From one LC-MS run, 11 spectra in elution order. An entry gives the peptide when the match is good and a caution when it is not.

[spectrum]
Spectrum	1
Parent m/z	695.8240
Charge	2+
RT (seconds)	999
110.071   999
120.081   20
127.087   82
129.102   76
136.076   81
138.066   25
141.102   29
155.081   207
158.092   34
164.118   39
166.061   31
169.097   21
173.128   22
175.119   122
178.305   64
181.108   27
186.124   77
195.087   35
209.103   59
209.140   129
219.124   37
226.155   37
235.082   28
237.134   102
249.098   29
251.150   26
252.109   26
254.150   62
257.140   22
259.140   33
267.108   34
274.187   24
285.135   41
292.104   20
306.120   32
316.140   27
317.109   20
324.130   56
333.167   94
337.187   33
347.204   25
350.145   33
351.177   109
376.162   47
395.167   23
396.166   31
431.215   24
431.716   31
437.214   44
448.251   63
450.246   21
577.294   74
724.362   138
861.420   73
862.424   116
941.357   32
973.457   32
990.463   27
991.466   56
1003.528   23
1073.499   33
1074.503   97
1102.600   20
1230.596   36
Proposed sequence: PGVM(+15.99)EHFETATR
Estimated confidence: 99%
Runners-up: none close
Modified residues: oxidation on M4
Formula: C59H91N17O20S
Observed mass: 1389.633 Da
Peptide ends: one end was not made by the enzyme
Annotation:
m/z 110.071: imm(H)
m/z 120.081: imm(F)
m/z 127.087: a2
m/z 155.081: b2
m/z 158.092: y1-NH3
m/z 175.119: y1
m/z 226.155: a3
m/z 249.098: EH-H2O internal
m/z 254.150: b3
m/z 257.140: HF-CO internal
m/z 259.140: y2-NH3
m/z 267.108: EH internal
m/z 285.135: HF internal
m/z 337.187: b4-CH4SO
m/z 347.204: y3
m/z 431.215: y7++
m/z 448.251: y4
m/z 577.294: y5
m/z 724.362: y6
m/z 861.420: y7
m/z 990.463: y8
m/z 1073.499: y9-CH4SO

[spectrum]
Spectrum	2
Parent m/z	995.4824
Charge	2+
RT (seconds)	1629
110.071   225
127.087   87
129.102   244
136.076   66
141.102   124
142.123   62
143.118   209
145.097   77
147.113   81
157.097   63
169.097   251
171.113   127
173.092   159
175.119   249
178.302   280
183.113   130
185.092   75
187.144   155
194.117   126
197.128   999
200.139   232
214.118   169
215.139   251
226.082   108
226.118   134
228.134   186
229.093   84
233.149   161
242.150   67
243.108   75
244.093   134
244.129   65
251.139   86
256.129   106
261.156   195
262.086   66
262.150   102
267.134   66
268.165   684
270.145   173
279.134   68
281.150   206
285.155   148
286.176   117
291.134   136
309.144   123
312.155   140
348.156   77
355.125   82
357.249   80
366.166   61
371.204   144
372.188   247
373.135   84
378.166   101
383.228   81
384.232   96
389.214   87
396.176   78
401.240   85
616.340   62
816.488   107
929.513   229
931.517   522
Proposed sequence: LTAVNIENEEM(+15.99)NNIQNK
Estimated confidence: 85%
Runners-up: something else, 15%
Modified residues: oxidation on M11
Formula: C81H136N24O32S
Taxon: Scylla paramamosain
Observed mass: 1988.950 Da
Peptide ends: one end was not made by the enzyme
Annotation:
m/z 129.102: y1-H2O
m/z 147.113: y1
m/z 187.144: a2
m/z 197.128: b2-H2O
m/z 215.139: b2
m/z 244.129: y2-NH3
m/z 261.156: y2
m/z 268.165: b3-H2O
m/z 285.155: AVN internal
m/z 286.176: b3
m/z 355.125: ENE-H2O internal
m/z 371.204: y3-H2O
m/z 372.188: y3-NH3
m/z 373.135: ENE internal
m/z 389.214: y3
m/z 616.340: y5

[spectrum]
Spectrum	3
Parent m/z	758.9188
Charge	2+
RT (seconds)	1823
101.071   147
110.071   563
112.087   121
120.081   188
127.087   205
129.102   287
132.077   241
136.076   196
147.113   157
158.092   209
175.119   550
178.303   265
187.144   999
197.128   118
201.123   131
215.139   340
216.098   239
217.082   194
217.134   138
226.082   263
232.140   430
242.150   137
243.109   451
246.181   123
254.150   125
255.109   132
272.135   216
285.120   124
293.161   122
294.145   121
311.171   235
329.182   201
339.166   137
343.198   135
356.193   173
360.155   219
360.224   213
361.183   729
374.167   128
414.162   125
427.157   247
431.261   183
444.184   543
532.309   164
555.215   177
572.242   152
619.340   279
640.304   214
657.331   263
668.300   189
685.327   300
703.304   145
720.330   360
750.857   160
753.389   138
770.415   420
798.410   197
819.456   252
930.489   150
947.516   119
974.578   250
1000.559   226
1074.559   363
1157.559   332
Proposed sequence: TLNQLQSLSTANVK
Estimated confidence: 99%
Runners-up: none close
Modified residues: none
Formula: C64H113N19O23
Observed mass: 1515.823 Da
Peptide ends: one end was not made by the enzyme
Annotation:
m/z 101.071: imm(Q)
m/z 129.102: y1-H2O
m/z 147.113: y1
m/z 187.144: a2
m/z 197.128: b2-H2O
m/z 215.139: b2
m/z 246.181: y2
m/z 311.171: b3-H2O
m/z 329.182: b3
m/z 343.198: y3-NH3
m/z 356.193: LNQ internal
m/z 360.224: y3
m/z 374.167: STAN internal
m/z 431.261: y4
m/z 532.309: y5
m/z 619.340: y6
m/z 819.456: y8
m/z 930.489: y9-NH3
m/z 947.516: y9

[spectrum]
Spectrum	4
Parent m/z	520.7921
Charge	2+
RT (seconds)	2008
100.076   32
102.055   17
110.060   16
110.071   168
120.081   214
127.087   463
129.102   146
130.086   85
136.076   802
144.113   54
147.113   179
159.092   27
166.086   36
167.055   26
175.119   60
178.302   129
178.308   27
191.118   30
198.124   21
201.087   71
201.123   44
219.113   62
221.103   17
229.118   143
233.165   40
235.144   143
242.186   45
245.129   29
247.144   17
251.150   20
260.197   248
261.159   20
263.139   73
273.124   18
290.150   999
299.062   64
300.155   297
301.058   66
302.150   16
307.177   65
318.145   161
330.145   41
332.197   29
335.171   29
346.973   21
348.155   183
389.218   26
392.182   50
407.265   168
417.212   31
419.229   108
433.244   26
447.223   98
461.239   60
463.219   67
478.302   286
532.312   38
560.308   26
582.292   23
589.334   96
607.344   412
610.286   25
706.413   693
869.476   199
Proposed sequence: K(+43.01)YVEAFLK
Estimated confidence: 90%
Runners-up: none close
Modified residues: carbamylation on K1
Formula: C50H77N11O13
Taxon: Scylla paramamosain
Observed mass: 1039.570 Da
Annotation:
m/z 102.055: imm(E)
m/z 120.081: imm(F)
m/z 129.102: y1-H2O
m/z 130.086: y1-NH3
m/z 136.076: imm(Y)
m/z 144.113: a1
m/z 147.113: y1
m/z 191.118: AF-CO internal
m/z 201.087: EA internal
m/z 201.123: VE-CO internal
m/z 219.113: AF internal
m/z 229.118: VE internal
m/z 233.165: FL-CO internal
m/z 235.144: YV-CO internal
m/z 242.186: y2-H2O
m/z 260.197: y2
m/z 261.159: FL internal
m/z 263.139: YV internal
m/z 300.155: VEA internal
m/z 307.177: a2
m/z 318.145: b2-NH3
m/z 330.145: EAF-H2O internal
m/z 332.197: AFL internal
m/z 335.171: b2
m/z 348.155: EAF internal
m/z 392.182: YVE internal
m/z 407.265: y3
m/z 417.212: b3-NH3
m/z 447.223: VEAF internal
m/z 461.239: EAFL internal
m/z 463.219: YVEA internal
m/z 478.302: y4
m/z 589.334: y5-H2O
m/z 607.344: y5
m/z 706.413: y6
m/z 869.476: y7

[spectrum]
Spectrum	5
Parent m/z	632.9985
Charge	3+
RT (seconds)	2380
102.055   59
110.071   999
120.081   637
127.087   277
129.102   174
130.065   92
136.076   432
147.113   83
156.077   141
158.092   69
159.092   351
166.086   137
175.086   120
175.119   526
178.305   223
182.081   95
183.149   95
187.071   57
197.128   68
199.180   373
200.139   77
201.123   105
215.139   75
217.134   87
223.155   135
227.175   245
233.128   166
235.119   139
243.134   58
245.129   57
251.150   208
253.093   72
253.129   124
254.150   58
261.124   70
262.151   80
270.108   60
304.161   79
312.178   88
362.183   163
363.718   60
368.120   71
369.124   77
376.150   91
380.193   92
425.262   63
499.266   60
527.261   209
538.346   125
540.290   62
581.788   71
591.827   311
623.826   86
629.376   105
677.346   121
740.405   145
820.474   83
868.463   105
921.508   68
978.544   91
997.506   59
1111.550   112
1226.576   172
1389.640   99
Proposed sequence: IILAPYDNEQSDLLHR
Estimated confidence: 99%
Runners-up: none close
Modified residues: none
Formula: C84H133N23O27
Taxon: Scylla paramamosain
Observed mass: 1895.974 Da
Peptide ends: one end was not made by the enzyme
Annotation:
m/z 102.055: imm(E)
m/z 110.071: imm(H)
m/z 136.076: imm(Y)
m/z 158.092: y1-NH3
m/z 175.119: y1
m/z 199.180: a2
m/z 227.175: b2
m/z 312.178: y2
m/z 376.150: PYD internal
m/z 425.262: y3
m/z 538.346: y4
m/z 740.405: y6
m/z 868.463: y7
m/z 997.506: y8
m/z 1111.550: y9
m/z 1226.576: y10
m/z 1389.640: y11

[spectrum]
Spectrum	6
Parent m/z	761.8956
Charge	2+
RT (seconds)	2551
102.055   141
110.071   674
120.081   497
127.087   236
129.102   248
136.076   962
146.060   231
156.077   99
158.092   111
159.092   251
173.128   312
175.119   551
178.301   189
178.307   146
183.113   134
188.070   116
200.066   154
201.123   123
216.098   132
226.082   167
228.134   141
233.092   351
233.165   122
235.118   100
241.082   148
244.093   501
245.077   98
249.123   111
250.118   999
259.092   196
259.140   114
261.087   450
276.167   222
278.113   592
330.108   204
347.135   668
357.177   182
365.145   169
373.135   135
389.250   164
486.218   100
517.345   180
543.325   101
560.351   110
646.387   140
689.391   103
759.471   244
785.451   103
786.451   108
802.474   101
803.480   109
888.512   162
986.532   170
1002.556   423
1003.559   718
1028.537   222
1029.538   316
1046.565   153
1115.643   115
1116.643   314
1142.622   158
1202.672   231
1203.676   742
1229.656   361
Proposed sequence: unknown
Observed mass: 1521.777 Da

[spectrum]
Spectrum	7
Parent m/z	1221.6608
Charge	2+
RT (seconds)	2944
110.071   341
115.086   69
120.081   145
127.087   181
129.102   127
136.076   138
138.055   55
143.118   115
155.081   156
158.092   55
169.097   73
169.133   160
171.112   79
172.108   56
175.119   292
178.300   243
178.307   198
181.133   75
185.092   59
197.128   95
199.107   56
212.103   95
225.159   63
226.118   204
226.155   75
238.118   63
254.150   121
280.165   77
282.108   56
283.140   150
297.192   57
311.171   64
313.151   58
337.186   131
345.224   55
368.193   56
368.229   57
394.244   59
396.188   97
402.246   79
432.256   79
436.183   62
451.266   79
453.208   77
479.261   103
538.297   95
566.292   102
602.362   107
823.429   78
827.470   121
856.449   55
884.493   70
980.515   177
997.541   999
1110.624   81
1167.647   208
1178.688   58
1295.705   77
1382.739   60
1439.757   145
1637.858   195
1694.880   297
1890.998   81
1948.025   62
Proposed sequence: GLVGPAGPVGPTGSQGLP(+15.99)GPQGLSGLR
Estimated confidence: 75%
Runners-up: something else, 25%
Observed mass: 2441.307 Da
Annotation:
m/z 127.087: GP-CO internal
m/z 143.118: a2
m/z 155.081: GP internal
m/z 158.092: y1-NH3
m/z 169.097: PA internal
m/z 169.133: PV-CO internal
m/z 171.112: b2
m/z 175.119: y1
m/z 197.128: PV internal
m/z 199.107: PT internal
m/z 226.118: PQ internal
m/z 254.150: VGP internal
m/z 283.140: GPQ internal
m/z 311.171: GPVG internal
m/z 313.151: GPTG internal
m/z 345.224: y3
m/z 396.188: P(+15.99)GPQ internal
m/z 432.256: y4
m/z 453.208: P(+15.99)GPQG internal
m/z 479.261: PAGPVG internal
m/z 566.292: P(+15.99)GPQGL internal
m/z 602.362: y6
m/z 827.470: y8
m/z 884.493: y9
m/z 980.515: y10-NH3
m/z 997.541: y10
m/z 1110.624: y11
m/z 1167.647: y12
m/z 1295.705: y13
m/z 1382.739: y14
m/z 1439.757: y15
m/z 1637.858: y17
m/z 1694.880: y18
m/z 1890.998: y20
m/z 1948.025: y21

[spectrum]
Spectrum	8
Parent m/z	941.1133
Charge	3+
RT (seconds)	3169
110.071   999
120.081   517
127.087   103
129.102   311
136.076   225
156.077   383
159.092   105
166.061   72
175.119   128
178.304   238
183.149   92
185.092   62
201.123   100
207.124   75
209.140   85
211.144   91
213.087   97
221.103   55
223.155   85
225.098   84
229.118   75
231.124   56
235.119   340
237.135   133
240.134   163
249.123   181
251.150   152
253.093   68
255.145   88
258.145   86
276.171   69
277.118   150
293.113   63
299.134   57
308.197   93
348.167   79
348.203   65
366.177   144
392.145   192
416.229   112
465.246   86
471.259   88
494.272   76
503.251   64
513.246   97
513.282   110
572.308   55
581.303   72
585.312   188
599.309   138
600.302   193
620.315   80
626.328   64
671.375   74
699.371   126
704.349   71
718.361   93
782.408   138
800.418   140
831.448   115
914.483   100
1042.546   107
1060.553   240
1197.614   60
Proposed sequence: FIDHIVGNQPDLEM(+15.99)ENVVEWYEK selected as M+1
Estimated confidence: 30%
Runners-up: something else, 70%
Observed mass: 2820.318 Da (M+1 peak)
Annotation:
m/z 110.071: imm(H)
m/z 120.081: imm(F)
m/z 129.102: y1-H2O
m/z 136.076: imm(Y)
m/z 159.092: imm(W)
m/z 258.145: y2-H2O
m/z 366.177: IDH internal
m/z 465.246: DHIV internal
m/z 513.246: b4
m/z 626.328: b5
m/z 782.408: b7

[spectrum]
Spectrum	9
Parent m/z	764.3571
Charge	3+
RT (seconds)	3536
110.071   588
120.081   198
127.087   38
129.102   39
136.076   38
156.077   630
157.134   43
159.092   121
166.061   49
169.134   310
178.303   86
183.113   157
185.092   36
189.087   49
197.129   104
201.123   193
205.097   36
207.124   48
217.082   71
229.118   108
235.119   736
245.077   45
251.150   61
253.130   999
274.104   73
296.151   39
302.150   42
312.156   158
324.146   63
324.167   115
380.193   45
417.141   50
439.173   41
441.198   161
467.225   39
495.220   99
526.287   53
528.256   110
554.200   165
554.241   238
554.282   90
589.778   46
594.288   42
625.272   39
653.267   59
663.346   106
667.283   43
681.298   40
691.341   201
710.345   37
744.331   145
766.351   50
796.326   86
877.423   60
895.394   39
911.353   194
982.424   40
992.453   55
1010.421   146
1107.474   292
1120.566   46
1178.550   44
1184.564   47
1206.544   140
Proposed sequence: no reliable match
Observed mass: 2290.049 Da

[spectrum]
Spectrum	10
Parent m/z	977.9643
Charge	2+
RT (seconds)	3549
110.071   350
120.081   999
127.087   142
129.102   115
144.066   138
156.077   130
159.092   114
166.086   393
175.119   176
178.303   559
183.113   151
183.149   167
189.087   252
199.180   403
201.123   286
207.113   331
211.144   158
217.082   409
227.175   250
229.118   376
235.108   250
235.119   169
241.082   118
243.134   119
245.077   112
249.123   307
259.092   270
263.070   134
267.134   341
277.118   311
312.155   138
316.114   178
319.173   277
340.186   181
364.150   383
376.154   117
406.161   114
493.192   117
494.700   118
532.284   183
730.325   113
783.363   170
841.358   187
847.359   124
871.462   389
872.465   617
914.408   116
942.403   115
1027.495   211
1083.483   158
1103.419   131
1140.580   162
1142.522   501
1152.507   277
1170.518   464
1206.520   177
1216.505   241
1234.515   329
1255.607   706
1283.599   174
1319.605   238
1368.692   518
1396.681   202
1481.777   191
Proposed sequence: LDM(+15.99)EEGRWNSILLDTF
Estimated confidence: 80%
Runners-up: something else, 20%
Observed mass: 1953.914 Da
Annotation:
m/z 120.081: imm(F)
m/z 159.092: imm(W)
m/z 166.086: y1
m/z 201.123: a2
m/z 229.118: b2
m/z 249.123: y2-H2O
m/z 267.134: y2
m/z 312.155: b3-CH4SO
m/z 316.114: EEG internal
m/z 364.150: y3-H2O
m/z 376.154: b3
m/z 783.363: b7-CH4SO
m/z 847.359: b7
m/z 1083.483: b9-CH4SO
m/z 1170.518: b10-CH4SO
m/z 1206.520: a10
m/z 1216.505: b10-H2O
m/z 1234.515: b10
m/z 1283.599: b11-CH4SO
m/z 1396.681: b12-CH4SO

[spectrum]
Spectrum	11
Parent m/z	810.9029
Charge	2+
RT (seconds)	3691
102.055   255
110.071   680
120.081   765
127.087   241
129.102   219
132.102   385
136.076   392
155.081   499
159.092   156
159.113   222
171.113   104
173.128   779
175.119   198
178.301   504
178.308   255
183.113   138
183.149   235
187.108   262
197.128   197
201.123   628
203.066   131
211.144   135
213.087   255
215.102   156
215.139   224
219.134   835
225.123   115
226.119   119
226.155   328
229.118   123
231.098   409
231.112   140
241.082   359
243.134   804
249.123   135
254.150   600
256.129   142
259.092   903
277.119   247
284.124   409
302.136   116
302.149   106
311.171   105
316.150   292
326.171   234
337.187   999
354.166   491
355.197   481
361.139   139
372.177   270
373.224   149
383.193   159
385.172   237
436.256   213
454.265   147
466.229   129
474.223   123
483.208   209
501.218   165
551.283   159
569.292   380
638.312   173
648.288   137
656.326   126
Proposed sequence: EELEFPGVTVDSVSL
Estimated confidence: 90%
Runners-up: none close
Modified residues: none
Formula: C72H113N15O27
Taxon: Scylla paramamosain
Observed mass: 1619.791 Da
Peptide ends: one end was not made by the enzyme
Annotation:
m/z 102.055: a1
m/z 120.081: imm(F)
m/z 132.102: y1
m/z 201.123: y2-H2O
m/z 219.134: y2
m/z 231.098: a2
m/z 241.082: b2-H2O
m/z 254.150: PGV internal
m/z 259.092: b2
m/z 284.124: VDS-H2O internal
m/z 302.136: VDS internal
m/z 302.149: FPG internal
m/z 316.150: TVD internal
m/z 354.166: b3-H2O
m/z 355.197: PGVT internal
m/z 372.177: b3
m/z 454.265: PGVTV internal
m/z 483.208: b4-H2O
m/z 501.218: b4
m/z 569.292: PGVTVD internal
m/z 648.288: b5

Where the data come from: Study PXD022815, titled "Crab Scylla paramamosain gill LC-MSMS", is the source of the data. Sample from Scylla paramamosain. Enzymatic digestion was performed using trypsin. Recorded with HCD fragmentation (instrument: Orbitrap Fusion Lumos).